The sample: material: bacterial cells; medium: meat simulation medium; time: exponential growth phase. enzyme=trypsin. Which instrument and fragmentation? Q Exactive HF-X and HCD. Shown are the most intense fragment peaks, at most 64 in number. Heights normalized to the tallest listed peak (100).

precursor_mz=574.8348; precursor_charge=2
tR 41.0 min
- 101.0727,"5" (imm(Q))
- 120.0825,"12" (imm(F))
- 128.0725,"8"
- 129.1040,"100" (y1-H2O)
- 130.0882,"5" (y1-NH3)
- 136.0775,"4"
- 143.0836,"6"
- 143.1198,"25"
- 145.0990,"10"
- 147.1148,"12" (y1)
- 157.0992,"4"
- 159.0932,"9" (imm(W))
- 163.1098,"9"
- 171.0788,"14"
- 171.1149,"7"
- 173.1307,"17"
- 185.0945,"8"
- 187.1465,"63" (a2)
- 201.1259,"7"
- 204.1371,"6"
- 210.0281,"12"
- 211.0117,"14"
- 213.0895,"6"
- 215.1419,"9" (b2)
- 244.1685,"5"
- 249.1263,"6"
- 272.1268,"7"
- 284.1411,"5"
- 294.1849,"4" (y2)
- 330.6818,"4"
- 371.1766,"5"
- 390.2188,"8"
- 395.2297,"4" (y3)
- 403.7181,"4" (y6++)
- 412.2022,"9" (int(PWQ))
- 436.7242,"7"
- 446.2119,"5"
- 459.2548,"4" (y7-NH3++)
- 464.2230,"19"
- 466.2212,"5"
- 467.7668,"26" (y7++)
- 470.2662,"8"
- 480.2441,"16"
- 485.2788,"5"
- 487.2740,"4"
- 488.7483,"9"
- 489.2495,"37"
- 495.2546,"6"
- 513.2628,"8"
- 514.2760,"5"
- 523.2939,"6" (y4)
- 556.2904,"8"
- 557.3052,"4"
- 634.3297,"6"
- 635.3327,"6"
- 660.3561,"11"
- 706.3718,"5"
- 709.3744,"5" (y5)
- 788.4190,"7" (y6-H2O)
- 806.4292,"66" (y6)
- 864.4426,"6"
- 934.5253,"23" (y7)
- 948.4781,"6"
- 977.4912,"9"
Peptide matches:
  TLKPWQTFK | 99%
Elemental formula: C56H85N13O13 | Precursor error: +14.0 ppm | Bonds covered: 7 of 8 | Protein: Uncharacterized protein (C122C_1299, A0ABP2B4V9) | Location: 220-228 | Organism: Leuconostoc gasicomitatum | Measured neutral mass: 1147.655 Da